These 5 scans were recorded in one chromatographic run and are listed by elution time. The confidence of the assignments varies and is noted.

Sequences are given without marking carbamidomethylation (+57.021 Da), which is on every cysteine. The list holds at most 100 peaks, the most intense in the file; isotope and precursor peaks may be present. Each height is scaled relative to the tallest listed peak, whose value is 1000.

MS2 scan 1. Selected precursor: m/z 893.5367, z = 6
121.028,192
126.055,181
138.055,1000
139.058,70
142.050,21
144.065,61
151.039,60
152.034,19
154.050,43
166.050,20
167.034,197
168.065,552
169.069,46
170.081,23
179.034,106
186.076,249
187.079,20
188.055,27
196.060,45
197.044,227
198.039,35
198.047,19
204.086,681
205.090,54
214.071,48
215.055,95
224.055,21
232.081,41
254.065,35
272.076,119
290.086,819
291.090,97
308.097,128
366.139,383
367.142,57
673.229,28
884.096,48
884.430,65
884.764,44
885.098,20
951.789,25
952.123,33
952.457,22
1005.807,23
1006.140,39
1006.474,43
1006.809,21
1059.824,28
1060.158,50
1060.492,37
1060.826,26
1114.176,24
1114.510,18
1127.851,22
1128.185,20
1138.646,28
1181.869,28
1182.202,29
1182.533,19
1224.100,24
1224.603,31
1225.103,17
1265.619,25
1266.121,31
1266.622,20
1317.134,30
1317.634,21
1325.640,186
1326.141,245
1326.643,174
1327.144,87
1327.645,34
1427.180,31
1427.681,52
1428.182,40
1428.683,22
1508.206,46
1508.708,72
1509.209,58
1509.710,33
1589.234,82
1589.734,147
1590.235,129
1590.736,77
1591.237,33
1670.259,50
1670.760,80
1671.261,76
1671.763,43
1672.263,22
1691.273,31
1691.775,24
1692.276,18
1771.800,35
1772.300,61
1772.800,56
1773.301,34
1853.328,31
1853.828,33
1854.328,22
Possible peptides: no confident match

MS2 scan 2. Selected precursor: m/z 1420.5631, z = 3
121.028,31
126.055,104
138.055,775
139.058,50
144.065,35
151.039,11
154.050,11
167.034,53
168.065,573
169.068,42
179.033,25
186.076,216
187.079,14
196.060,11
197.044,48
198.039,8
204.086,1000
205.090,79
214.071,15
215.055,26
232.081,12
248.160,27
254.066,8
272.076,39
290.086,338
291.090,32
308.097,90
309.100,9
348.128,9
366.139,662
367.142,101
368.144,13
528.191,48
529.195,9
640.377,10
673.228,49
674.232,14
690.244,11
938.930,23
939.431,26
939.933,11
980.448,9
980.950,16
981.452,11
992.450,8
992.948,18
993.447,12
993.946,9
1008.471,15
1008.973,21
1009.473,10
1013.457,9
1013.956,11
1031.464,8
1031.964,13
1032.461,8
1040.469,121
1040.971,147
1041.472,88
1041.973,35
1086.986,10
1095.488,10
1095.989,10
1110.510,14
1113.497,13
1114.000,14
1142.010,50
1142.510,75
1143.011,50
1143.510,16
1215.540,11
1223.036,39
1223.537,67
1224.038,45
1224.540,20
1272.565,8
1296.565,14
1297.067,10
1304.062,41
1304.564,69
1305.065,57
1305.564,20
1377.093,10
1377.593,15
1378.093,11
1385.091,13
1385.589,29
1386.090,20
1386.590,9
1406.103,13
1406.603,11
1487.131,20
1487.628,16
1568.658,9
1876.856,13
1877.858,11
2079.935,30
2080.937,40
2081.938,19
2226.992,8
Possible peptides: none found

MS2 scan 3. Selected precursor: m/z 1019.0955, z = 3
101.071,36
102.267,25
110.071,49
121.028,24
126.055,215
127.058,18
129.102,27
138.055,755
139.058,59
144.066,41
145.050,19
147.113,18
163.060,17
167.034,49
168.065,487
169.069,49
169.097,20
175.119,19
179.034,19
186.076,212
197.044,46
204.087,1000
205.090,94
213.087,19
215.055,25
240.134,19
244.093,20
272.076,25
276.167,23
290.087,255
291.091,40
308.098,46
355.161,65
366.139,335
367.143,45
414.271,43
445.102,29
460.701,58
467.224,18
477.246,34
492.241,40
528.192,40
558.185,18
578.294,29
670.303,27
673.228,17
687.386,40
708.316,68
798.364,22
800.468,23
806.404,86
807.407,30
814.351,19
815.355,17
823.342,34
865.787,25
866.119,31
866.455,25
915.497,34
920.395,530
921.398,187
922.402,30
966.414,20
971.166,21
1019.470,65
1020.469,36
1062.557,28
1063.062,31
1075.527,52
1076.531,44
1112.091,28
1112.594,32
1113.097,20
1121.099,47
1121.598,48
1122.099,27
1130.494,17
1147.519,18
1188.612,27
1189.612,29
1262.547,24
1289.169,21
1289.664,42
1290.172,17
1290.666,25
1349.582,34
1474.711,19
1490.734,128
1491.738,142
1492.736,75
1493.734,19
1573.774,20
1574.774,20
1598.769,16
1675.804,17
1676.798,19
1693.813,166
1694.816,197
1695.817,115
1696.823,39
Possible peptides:
- N[+1564.5397]STLCDLCIGPLK | 90%
Modified residues: an N-glycan of composition HexNAc3Hex4NeuGc1 on N1
Molecular formula: C121H203N21O65S2
Calculated mass: 3054.2666 Da
Precursor error: -0.6 ppm
Peak annotations: 129.102: y1-H2O, 138.055: HexNAc fragment oxonium, 139.058: HexNAc fragment oxonium 13C, 144.066: HexNAc fragment oxonium, 147.113: y1, 168.065: HexNAc-2H2O oxonium, 169.069: HexNAc-2H2O oxonium 13C, 186.076: HexNAc-H2O oxonium, 204.087: HexNAc oxonium, 205.090: HexNAc oxonium 13C, 290.087: NeuGc-H2O oxonium, 291.091: NeuGc-H2O oxonium 13C, 308.098: NeuGc oxonium, 366.139: HexHexNAc oxonium, 367.143: HexHexNAc oxonium 13C, 414.271: y4, 528.192: Hex2HexNAc oxonium, 687.386: y6, 800.468: y7, 915.497: y8, 1075.527: y9, 1076.531: y9 13C, 1188.612: y10, 1189.612: y10 13C, 1289.664: y11, 1290.666: y11 13C, 1490.734: Y0, 1491.738: Y0 13C, 1492.736: Y0 13C2, 1493.734: Y0 13C3, 1693.813: Y1, 1694.816: Y1 13C, 1695.817: Y1 13C2, 1696.823: Y1 13C3

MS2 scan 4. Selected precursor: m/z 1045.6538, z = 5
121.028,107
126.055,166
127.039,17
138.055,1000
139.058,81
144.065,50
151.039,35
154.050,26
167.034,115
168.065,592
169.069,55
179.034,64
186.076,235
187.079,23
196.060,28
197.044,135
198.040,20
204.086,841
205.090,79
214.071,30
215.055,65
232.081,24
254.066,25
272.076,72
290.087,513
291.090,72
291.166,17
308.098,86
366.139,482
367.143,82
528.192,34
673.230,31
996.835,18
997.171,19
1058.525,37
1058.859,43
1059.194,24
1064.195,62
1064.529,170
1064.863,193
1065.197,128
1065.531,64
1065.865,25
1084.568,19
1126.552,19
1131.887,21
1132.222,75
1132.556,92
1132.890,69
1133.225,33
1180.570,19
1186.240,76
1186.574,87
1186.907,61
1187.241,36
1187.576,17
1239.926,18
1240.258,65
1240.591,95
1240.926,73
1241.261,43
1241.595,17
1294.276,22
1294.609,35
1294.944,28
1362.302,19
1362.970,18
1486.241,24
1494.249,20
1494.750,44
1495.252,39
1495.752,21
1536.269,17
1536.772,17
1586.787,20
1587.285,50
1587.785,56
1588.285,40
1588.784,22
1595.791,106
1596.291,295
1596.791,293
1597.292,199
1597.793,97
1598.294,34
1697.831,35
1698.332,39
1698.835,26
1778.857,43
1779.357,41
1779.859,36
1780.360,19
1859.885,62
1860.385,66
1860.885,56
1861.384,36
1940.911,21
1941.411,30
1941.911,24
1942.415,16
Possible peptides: unknown

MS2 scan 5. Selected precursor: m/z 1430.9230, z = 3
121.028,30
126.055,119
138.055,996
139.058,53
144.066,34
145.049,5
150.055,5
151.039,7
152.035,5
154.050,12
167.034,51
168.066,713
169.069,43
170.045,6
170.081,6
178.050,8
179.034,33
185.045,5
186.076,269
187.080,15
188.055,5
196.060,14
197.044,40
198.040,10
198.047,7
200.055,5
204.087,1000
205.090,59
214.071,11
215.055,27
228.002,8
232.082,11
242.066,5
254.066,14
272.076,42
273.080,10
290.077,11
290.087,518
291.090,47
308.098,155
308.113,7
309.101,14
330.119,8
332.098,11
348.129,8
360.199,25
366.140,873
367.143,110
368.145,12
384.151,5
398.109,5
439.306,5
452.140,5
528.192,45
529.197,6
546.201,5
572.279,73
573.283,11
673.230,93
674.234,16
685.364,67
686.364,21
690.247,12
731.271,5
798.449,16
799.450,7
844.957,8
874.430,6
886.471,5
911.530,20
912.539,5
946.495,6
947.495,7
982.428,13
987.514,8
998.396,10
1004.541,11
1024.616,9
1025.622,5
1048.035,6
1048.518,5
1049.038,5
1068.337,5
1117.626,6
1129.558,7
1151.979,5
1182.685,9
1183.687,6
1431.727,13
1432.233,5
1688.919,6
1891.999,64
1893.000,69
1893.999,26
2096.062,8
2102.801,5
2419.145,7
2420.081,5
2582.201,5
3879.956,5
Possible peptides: no reliable match

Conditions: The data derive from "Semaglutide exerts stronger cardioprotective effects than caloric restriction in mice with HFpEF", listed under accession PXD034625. Sample origin: Mus musculus. Sample details: material: blood plasma. Peptides were produced with trypsin as the protease. Acquired with HCD fragmentation.